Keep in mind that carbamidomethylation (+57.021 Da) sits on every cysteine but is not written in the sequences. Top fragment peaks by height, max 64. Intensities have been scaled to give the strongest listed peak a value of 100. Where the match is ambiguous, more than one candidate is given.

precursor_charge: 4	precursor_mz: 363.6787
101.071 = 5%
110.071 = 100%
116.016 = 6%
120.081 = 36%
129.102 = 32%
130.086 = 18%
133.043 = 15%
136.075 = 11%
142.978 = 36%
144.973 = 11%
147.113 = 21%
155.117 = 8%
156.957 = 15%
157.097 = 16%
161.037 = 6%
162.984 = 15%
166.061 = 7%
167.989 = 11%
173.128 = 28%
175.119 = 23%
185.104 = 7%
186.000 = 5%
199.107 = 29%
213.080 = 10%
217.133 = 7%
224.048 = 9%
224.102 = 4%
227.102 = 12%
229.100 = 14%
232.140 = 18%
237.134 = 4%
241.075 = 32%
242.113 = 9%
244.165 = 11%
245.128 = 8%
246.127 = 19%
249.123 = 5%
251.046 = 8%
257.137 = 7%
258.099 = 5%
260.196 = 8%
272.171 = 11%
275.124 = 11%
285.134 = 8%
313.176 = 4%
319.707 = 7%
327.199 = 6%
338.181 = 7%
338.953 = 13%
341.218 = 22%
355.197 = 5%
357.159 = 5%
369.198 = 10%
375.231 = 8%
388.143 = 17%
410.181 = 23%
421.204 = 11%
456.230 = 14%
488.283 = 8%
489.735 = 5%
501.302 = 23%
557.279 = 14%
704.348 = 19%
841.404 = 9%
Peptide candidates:
#1 CLTVHHFTSHGR 0.99
Molecular formula: C62H94N22O17S
Calculated monoisotopic mass: 1450.6888 Da
Error: -2.1 ppm
Share of listed intensity explained: 34%
Cleavages seen: 8 of 11
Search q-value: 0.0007
Protein: Ly6/PLAUR domain-containing protein 6B (LYPD6B, Q8NI32)
Residues: 90-101
Organism: Homo sapiens
Neutral mass: 1450.686 Da
Specificity: one end was not made by the enzyme
Matched peaks:
101.071 = 5% [?]
110.071 = 100% [Imm-H]
116.016 = 6% [?]
120.081 = 36% [Imm-F]
129.102 = 32% [?]
130.086 = 18% [?]
133.043 = 15% [a1]
136.075 = 11% [?]
142.978 = 36% [?]
144.973 = 11% [?]
147.113 = 21% [?]
155.117 = 8% [?]
156.957 = 15% [?]
157.097 = 16% [?]
161.037 = 6% [?]
162.984 = 15% [?]
166.061 = 7% [?]
167.989 = 11% [?]
173.128 = 28% [?]
175.119 = 23% [y1]
185.104 = 7% [y3 2+]
186.000 = 5% [?]
199.107 = 29% [?]
213.080 = 10% [?]
217.133 = 7% [?]
224.048 = 9% [?]
224.102 = 4% [?]
227.102 = 12% [?]
229.100 = 14% [?]
232.140 = 18% [y2]
237.134 = 4% [?]
241.075 = 32% [?]
242.113 = 9% [?]
244.165 = 11% [?]
245.128 = 8% [?]
246.127 = 19% [a2]
249.123 = 5% [?]
251.046 = 8% [?]
257.137 = 7% [?]
258.099 = 5% [?]
260.196 = 8% [?]
272.171 = 11% [?]
275.124 = 11% [?]
285.134 = 8% [?]
313.176 = 4% [?]
319.707 = 7% [?]
327.199 = 6% [?]
338.181 = 7% [int TVH]
338.953 = 13% [?]
341.218 = 22% [?]
355.197 = 5% [?]
357.159 = 5% [b3-H2O]
369.198 = 10% [y3]
375.231 = 8% [?]
388.143 = 17% [?]
410.181 = 23% [?]
421.204 = 11% [y7 2+]
456.230 = 14% [y4]
488.283 = 8% [?]
489.735 = 5% [y8 2+]
501.302 = 23% [?]
557.279 = 14% [y5]
704.348 = 19% [y6]
841.404 = 9% [y7]

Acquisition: Species of origin: Homo sapiens. Digestion was done with trypsin. The instrument in this experiment was Q Exactive; ions were fragmented by HCD.